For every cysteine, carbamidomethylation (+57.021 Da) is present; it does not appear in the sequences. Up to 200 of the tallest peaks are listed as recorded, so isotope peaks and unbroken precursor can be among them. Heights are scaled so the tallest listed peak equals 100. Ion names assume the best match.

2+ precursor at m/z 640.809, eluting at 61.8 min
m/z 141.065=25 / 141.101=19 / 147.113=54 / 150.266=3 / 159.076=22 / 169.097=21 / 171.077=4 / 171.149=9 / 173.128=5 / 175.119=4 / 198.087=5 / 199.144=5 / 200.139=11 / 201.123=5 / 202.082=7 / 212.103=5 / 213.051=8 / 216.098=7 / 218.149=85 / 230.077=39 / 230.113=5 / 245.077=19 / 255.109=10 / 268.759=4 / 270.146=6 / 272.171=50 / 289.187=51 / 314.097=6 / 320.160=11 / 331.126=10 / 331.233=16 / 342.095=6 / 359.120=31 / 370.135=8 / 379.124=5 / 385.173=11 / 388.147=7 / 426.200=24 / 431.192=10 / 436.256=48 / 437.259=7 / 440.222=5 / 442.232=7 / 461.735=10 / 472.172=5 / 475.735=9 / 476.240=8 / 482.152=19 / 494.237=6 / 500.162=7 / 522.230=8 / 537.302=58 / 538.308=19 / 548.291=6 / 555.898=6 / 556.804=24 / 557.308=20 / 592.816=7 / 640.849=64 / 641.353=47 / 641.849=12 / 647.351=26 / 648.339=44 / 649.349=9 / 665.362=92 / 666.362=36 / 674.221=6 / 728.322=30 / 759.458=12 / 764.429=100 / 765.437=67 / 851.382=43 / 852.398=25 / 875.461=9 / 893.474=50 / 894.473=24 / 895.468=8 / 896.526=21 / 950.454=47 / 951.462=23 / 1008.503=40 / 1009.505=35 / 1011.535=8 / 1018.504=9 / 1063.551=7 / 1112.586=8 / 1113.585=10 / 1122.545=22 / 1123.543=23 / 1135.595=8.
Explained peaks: 147.113 (y1); 218.149 (y2); 289.187 (y3); 436.256 (y4); 537.302 (y5); 665.362 (y6); 764.429 (y7); 893.474 (y8); 1008.503 (y9); 1122.545 (y10); 159.076 (b2); 388.147 (b4); 200.139 (y2-18); 201.123 (y2-17); 647.351 (y6-18); 648.339 (y6-17); 875.461 (y8-18); 141.065 (b2-18); 255.109 (b3-18); 370.135 (b4-18); 500.162 (b5-17); 198.087 (internal-TN-18); 202.082 (internal-ND-28); 212.103 (internal-QT-18); 216.098 (internal-TN); 230.077 (internal-ND); 230.113 (internal-QT); 245.077 (internal-DE); 320.160 (internal-TFA); 331.126 (internal-TND); 359.120 (internal-NDE); 437.259 (y4 M+1); 538.308 (y5 M+1); 666.362 (y6 M+1); 765.437 (y7 M+1); 894.473 (y8 M+1); 1009.505 (y9 M+1); 1123.543 (y10 M+1)
Leading candidate: GTNDEVQTFAAK 99%
Formula: C54H85N15O21; Calculated mass: 1279.6044 Da; Intensity explained: 60%; Backbone bonds with an ion: 10 of 11; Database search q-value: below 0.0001; Protein's organism: Bdellovibrio bacteriovorus; Neutral mass: 1279.603 Da; Residues the ladder does not order: G1-T2

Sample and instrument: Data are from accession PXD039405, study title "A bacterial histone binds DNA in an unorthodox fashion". Peptides were produced with trypsin as the protease. Fragmentation: HCD.